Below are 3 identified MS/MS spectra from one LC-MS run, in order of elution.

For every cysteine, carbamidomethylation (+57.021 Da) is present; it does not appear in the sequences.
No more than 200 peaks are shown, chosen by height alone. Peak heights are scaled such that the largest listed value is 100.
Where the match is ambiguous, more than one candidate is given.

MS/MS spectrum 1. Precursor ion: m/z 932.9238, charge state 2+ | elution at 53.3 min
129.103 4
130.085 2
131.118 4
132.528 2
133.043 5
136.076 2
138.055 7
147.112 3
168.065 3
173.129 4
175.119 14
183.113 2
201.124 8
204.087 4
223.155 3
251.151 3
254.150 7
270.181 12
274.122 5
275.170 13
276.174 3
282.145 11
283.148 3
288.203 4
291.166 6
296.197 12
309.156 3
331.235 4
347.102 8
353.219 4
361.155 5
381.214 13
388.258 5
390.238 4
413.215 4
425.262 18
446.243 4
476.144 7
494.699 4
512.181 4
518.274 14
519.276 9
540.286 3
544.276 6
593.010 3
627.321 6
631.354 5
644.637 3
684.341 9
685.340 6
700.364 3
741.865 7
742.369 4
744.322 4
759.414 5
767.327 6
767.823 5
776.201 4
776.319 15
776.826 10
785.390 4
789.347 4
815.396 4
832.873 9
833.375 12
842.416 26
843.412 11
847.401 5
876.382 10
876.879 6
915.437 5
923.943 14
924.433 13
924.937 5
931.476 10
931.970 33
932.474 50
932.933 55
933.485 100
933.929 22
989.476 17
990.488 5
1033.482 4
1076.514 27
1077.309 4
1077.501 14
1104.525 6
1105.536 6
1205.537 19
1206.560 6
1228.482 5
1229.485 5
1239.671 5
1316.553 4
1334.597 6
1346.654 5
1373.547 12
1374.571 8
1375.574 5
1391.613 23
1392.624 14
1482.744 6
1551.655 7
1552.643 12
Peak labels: 175.12 -> y1 | 288.20 -> y2 | 425.26 -> y3 | 540.29 -> y4 | 627.32 -> y5 | 684.34 -> y6 | 785.39 -> y7 | 842.42 -> y8 | 989.48 -> y9 | 1076.51 -> y10 | 1205.54 -> y11 | 1334.60 -> y12 | 1391.61 -> y13 | 1551.66 -> y14 | 776.32 -> y14(2+) | 832.87 -> y15(2+) | 201.12 -> b2 | 789.35 -> b7 | 876.38 -> b8 | 1374.57 -> y13-17 | 767.33 -> y14-18(2+) | 183.11 -> b2-18 | 296.20 -> b3-18 | 173.13 -> a2 | 932.93 -> p(2+) | 223.16 -> internal-HI-28 | 251.15 -> internal-HI | 274.12 -> internal-LC | 347.10 -> internal-CGE | 361.16 -> internal-SLC | 476.14 -> internal-CGEE | 133.04 -> immonium C(cam) | 685.34 -> y6 13C | 767.82 -> y14-18(2+) 13C | 776.83 -> y14(2+) 13C | 833.38 -> y15(2+) 13C | 843.41 -> y8 13C | 1375.57 -> y13-17 13C | 1392.62 -> y13 13C
Match: LSLCGEESFGTGSDHIR (secure)
Elemental formula: C77H121N23O29S
Theoretical neutral mass: 1863.8421 Da
Protein: Phosphoglucomutase-1 (Pgm1, Q9D0F9)
Species: Mus musculus
Measured neutral mass: 1863.833 Da

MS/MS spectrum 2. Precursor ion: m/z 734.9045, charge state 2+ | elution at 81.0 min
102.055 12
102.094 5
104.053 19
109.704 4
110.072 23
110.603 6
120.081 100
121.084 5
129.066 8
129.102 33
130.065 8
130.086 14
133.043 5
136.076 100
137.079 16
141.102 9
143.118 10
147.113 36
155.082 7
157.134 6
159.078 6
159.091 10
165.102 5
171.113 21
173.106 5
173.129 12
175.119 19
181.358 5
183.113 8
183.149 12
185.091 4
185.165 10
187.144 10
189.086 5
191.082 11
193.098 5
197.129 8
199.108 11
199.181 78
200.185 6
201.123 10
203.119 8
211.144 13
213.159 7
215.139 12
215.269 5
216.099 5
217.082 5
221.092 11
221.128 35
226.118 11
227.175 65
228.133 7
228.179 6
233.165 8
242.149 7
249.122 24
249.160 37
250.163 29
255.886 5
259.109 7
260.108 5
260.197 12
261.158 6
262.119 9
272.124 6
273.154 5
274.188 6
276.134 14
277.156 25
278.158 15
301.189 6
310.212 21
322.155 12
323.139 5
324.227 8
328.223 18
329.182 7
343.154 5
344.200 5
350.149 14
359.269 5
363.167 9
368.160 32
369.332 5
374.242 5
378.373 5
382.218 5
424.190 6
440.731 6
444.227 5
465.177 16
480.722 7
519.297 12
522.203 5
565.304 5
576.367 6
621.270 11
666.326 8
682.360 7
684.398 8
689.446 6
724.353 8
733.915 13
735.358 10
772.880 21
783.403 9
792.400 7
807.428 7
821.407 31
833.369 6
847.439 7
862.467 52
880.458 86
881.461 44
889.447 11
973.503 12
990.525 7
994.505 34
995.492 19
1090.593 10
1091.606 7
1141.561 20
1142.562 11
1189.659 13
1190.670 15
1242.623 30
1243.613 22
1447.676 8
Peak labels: 147.11 -> y1 | 260.20 -> y2 | 359.27 -> y3 | 519.30 -> y4 | 682.36 -> y5 | 783.40 -> y6 | 880.46 -> y7 | 440.73 -> y7(2+) | 994.51 -> y8 | 1141.56 -> y9 | 1242.62 -> y10 | 227.18 -> b2 | 328.22 -> b3 | 129.10 -> y1-18 | 130.09 -> y1-17 | 310.21 -> b3-18 | 199.18 -> a2 | 363.17 -> internal-TFN | 522.20 -> internal-PTYC | 621.27 -> internal-PTYCV | 120.08 -> immonium F | 133.04 -> immonium C(cam) | 136.08 -> immonium Y | 121.08 -> immonium F 13C | 137.08 -> immonium Y 13C | 200.19 -> a2 13C | 228.18 -> b2 13C | 881.46 -> y7 13C | 1142.56 -> y9 13C
Match: LLTFNPTYCVLK (secure)
Elemental formula: C69H109N15O18S
Theoretical neutral mass: 1467.7796 Da
Protein: Ubiquitin conjugation factor E4 A (Ube4a, E9Q735)
Species: Mus musculus
Measured neutral mass: 1467.794 Da

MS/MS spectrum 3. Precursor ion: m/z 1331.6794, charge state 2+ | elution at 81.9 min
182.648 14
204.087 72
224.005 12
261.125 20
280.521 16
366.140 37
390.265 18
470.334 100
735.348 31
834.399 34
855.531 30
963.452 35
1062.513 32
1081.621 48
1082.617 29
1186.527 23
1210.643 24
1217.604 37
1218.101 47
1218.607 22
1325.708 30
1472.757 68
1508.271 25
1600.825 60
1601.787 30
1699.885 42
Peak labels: 470.33 -> y4 | 855.53 -> y9 | 1081.62 -> y11 | 1325.71 -> y13 | 1472.76 -> y14 | 1600.83 -> y15 | 1699.89 -> y16 | 1217.60 -> y23(2+) | 963.45 -> b9 | 1062.51 -> b10 | 261.13 -> internal-PY | 1082.62 -> y11 13C | 1218.10 -> y23(2+) 13C | 1218.61 -> y23(2+) 13C2
Match: VEPYSSTAQVQFDEPEATGGVPILK (probable)
Elemental formula: C119H184N28O41
Theoretical neutral mass: 2661.3174 Da
Protein: Neural cell adhesion molecule 1 (Ncam1, P13595)
Species: Mus musculus
Measured neutral mass: 2661.344 Da

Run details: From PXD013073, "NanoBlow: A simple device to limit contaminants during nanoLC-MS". The sample was sourced from Mus musculus. Recorded for this sample: material: brain tryptic digest; dose: 100 ng peptide injected. The protein sample was treated with trypsin for digestion. Setup: Q Exactive, HCD.